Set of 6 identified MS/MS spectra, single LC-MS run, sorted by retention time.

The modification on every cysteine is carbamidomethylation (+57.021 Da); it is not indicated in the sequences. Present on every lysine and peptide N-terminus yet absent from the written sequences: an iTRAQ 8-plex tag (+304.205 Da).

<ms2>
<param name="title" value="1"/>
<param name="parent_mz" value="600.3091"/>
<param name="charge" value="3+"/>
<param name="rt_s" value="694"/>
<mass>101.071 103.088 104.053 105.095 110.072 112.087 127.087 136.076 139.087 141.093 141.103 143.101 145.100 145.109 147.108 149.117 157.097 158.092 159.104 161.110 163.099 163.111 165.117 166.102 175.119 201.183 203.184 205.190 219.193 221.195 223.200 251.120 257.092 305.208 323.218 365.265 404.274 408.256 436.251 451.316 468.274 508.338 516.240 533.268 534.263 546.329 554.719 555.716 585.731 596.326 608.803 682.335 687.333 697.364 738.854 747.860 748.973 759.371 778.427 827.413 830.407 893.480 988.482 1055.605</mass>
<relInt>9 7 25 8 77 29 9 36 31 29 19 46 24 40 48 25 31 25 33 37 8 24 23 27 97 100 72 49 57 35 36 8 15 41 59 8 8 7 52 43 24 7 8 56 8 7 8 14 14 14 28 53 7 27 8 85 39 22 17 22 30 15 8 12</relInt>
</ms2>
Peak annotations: [(175.119, "y1"), (533.268, "y5"), (608.803, "y13++"), (682.335, "y14++"), (436.251, "b1"), (697.364, "b4"), (158.092, "y1-NH3"), (516.240, "y5-NH3"), (759.371, "y7-NH3"), (830.407, "y8-NH3"), (988.482, "y10-NH3"), (408.256, "a1"), (104.053, "Imm-M"), (112.087, "Imm-R-NH3")]
Plausible peptides:
1. MFGGPGTASRPSSSR: fairly confident, 90%

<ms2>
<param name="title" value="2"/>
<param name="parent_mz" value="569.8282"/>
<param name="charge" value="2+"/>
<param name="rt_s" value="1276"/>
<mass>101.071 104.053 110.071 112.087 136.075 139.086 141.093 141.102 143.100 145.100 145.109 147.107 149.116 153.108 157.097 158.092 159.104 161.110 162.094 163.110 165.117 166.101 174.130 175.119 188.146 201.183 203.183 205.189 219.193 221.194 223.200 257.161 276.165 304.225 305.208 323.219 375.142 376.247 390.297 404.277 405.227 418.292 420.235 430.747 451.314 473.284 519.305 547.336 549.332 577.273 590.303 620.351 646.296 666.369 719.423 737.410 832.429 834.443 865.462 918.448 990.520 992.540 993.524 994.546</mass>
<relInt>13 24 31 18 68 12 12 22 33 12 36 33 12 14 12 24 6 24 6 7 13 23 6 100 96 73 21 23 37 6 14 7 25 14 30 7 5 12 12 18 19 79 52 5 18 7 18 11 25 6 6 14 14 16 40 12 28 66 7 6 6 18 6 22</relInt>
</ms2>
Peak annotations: [(175.119, "y1"), (473.284, "y4"), (620.351, "y5"), (719.423, "y6"), (420.235, "b1"), (519.305, "b2"), (666.369, "b3"), (737.410, "b4"), (865.462, "b5"), (158.092, "y1-NH3"), (257.161, "y2-NH3"), (101.071, "Imm-Q"), (112.087, "Imm-R-NH3"), (305.208, "tag ion")]
Plausible peptides:
1. DVFAQVR: confident, 99%

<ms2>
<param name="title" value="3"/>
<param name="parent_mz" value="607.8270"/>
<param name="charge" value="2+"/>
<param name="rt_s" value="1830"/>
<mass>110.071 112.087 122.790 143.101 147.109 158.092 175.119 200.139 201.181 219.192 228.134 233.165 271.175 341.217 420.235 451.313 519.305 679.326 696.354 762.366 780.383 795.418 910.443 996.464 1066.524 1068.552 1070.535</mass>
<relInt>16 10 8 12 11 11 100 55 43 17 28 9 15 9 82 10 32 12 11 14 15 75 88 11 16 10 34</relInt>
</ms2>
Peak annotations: [(175.119, "y1"), (696.354, "y5"), (795.418, "y6"), (420.235, "b1"), (519.305, "b2"), (679.326, "b3"), (780.383, "b4"), (158.092, "y1-NH3"), (271.175, "y2-NH3"), (762.366, "b4-H2O"), (112.087, "Imm-R-NH3")]
Plausible peptides:
1. DVCTFLR: fairly confident, 95%

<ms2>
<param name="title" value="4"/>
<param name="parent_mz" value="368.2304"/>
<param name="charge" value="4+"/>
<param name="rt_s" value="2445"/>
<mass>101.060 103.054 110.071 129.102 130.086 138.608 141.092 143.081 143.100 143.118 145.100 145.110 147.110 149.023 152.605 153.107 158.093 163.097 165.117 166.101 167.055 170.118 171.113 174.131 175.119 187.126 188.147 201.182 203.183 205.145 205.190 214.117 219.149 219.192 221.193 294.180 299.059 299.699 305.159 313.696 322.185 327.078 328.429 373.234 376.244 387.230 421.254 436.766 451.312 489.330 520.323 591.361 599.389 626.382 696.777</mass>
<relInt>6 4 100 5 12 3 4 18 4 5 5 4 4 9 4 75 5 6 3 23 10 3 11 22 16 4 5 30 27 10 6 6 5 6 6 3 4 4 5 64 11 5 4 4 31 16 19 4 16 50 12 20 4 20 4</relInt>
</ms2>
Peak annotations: [(451.312, "y1"), (299.699, "y2++"), (376.244, "b1"), (489.330, "b2"), (626.382, "b3"), (313.696, "b3++"), (387.230, "b4++"), (436.766, "b5++"), (110.071, "Imm-H")]
Plausible peptides:
1. ALHFVFK: confident, 98%

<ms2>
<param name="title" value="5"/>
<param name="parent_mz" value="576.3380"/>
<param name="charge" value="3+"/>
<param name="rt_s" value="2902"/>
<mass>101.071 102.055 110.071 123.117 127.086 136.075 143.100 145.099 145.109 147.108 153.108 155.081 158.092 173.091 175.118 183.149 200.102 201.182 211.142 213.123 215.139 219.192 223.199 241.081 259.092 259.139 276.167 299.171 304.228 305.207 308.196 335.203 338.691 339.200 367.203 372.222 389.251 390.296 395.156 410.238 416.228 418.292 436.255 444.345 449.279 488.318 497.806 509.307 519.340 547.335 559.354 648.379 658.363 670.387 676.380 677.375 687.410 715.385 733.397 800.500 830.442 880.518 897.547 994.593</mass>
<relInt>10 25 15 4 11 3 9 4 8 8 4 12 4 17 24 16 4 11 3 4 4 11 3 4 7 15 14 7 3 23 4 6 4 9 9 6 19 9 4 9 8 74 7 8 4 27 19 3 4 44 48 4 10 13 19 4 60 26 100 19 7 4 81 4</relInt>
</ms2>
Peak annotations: [(175.118, "y1"), (276.167, "y2"), (389.251, "y3"), (488.318, "y4"), (559.354, "y5"), (687.410, "y6"), (800.500, "y7"), (897.547, "y8"), (449.279, "y8++"), (994.593, "y9"), (497.806, "y9++"), (418.292, "b1"), (547.335, "b2"), (676.380, "b3"), (733.397, "b4"), (830.442, "b5"), (158.092, "y1-NH3"), (259.139, "y2-NH3"), (372.222, "y3-NH3"), (670.387, "y6-NH3"), (335.203, "y6-H2O++"), (880.518, "y8-NH3"), (658.363, "b3-H2O"), (715.385, "b4-H2O"), (390.296, "a1"), (519.340, "a2"), (648.379, "a3"), (127.086, "internal GP-CO"), (155.081, "internal GP"), (183.149, "internal PL-CO"), (200.102, "internal QA"), (211.142, "internal PL"), (215.139, "internal LT"), (241.081, "internal EE-H2O"), (259.092, "internal EE"), (299.171, "internal QAV"), (308.196, "internal PPL"), (339.200, "internal PLQ"), (410.238, "internal PLQA"), (436.255, "internal PPLQ"), (509.307, "internal PLQAV"), (101.071, "Imm-Q"), (102.055, "Imm-E")]
Plausible peptides:
1. LEEGPPLQAVLTR: confident, 99%

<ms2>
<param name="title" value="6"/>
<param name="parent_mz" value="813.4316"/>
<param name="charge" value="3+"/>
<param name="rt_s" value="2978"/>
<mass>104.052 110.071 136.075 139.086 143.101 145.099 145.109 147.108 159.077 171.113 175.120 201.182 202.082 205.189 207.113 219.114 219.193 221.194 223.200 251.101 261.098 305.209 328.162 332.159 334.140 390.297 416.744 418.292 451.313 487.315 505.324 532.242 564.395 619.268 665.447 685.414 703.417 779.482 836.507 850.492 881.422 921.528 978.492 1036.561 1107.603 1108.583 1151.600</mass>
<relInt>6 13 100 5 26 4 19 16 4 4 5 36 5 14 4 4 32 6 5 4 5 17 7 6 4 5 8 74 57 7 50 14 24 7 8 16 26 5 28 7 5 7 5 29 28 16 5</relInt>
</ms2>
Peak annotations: [(451.313, "y1"), (564.395, "y2"), (665.447, "y3"), (779.482, "y4"), (836.507, "y5"), (418.292, "b1"), (505.324, "b2"), (703.417, "b4"), (850.492, "b5"), (921.528, "b6"), (1036.561, "b7"), (1107.603, "b8"), (1151.600, "y8-NH3"), (487.315, "b2-H2O"), (685.414, "b4-H2O"), (390.297, "a1"), (202.082, "internal SN"), (251.101, "internal YS"), (104.052, "Imm-M"), (136.075, "Imm-Y"), (305.209, "tag ion")]
Plausible peptides:
1. ISPTFADAYSNMGNTLK: confident, 99%

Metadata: The digest was prepared with trypsin. Spectra from Q Exactive.